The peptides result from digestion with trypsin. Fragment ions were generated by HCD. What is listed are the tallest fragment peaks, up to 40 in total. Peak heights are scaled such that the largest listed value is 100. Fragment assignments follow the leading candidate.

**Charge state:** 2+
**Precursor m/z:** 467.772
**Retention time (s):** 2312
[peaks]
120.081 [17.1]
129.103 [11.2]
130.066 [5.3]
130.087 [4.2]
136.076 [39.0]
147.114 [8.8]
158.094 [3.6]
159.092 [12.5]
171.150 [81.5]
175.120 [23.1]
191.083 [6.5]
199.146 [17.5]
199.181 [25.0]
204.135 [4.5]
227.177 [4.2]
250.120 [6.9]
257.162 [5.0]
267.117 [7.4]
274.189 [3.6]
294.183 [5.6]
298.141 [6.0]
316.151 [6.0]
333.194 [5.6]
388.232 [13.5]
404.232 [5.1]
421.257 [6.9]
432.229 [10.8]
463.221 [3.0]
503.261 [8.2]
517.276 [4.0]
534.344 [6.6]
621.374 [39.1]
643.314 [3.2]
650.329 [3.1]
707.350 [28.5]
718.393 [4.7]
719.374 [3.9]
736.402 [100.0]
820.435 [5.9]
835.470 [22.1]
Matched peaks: 175.120 (y1), 274.189 (y2), 421.257 (y3), 534.344 (y4), 621.374 (y5), 736.402 (y6), 835.470 (y7), 199.146 (b2), 158.094 (y1-NH3), 257.162 (y2-NH3), 404.232 (y3-NH3), 718.393 (y6-H2O), 719.374 (y6-NH3), 171.150 (a2), 298.141 (DSL-H2O internal), 316.151 (DSL internal), 463.221 (DSLF internal), 120.081 (F immonium)
Best hit: VVDSLFVR (prob. 0.99)
Modifications: none; Elemental formula: C43H71N11O12; Monoisotopic mass: 933.5284 Da; Intensity explained: 61%
Probably mixed in: IIGFDNVR (2+), giving 227.177 (b2), 388.232 (y3), 503.261 (y4), 650.329 (y5), 707.350 (y6), 820.435 (y7)